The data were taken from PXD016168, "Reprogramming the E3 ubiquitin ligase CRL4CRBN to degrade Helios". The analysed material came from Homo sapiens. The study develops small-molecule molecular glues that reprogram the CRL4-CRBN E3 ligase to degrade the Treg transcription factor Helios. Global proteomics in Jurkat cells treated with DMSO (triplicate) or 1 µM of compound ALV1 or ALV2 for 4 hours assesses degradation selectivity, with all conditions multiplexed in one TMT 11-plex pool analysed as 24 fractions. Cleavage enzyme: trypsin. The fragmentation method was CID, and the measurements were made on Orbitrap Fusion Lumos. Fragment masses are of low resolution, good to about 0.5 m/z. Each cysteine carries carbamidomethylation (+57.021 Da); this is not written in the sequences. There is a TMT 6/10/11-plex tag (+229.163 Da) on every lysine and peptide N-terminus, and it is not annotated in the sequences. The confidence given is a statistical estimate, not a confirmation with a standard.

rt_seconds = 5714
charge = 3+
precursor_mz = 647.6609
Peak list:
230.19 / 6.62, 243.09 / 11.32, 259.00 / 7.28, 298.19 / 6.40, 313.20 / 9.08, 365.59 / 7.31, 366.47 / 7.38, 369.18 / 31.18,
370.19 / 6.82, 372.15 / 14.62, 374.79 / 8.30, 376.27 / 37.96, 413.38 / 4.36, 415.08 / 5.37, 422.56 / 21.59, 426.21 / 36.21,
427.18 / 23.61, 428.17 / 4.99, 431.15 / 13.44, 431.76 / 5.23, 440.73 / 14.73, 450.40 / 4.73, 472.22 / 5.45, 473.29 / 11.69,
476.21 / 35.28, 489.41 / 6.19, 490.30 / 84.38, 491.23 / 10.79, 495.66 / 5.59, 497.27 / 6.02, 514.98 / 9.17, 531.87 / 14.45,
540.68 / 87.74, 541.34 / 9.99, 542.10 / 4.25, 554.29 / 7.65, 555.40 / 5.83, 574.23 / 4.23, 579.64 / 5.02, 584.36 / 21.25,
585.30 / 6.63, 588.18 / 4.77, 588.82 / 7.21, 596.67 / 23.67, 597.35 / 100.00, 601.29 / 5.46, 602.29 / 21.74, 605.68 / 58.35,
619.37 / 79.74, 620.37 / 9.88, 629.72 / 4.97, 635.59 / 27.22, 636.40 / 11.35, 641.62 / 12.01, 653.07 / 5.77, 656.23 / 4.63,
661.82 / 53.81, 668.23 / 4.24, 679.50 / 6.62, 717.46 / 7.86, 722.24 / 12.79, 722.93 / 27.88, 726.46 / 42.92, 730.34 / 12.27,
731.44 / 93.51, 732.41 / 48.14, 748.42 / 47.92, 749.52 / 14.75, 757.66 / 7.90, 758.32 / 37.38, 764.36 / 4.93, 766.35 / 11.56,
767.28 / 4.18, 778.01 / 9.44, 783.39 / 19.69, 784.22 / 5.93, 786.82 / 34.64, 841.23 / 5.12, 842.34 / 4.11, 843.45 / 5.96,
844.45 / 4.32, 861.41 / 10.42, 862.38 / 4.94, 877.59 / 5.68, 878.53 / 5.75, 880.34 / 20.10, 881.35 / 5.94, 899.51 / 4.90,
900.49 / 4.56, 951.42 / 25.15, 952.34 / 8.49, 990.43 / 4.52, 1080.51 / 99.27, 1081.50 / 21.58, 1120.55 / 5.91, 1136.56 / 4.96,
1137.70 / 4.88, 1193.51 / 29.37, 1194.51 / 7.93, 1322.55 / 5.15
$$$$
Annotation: {"y4^2": 374.79, "y1": 376.27, "b5^2": 440.73, "y2-17": 473.29, "b6^2": 476.21, "y2": 490.30, "y2 13C": 491.23, "b7^2": 540.68, "b8^2": 597.35, "y3-17": 602.29, "y3": 619.37, "y3 13C": 620.37, "prec-18^3": 641.62, "b9^2": 661.82, "b10^2": 726.46, "y4-18": 730.34, "y4": 748.42, "y4 13C": 749.52, "b4": 766.35, "b4 13C": 767.28, "y5-18": 843.45, "y5": 861.41, "b5": 880.34, "b5 13C": 881.35, "b6": 951.42, "b6 13C": 952.34, "b7": 1080.51, "b7 13C": 1081.50, "b8": 1193.51, "b8 13C": 1194.51, "b9": 1322.55}
Best match: FEEMNAELEENK [firm]
Modifications: only the fixed ones
Calculated mass: 1939.9603 Da
Cleavages seen: 8 of 11
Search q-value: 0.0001
Taxon: Homo sapiens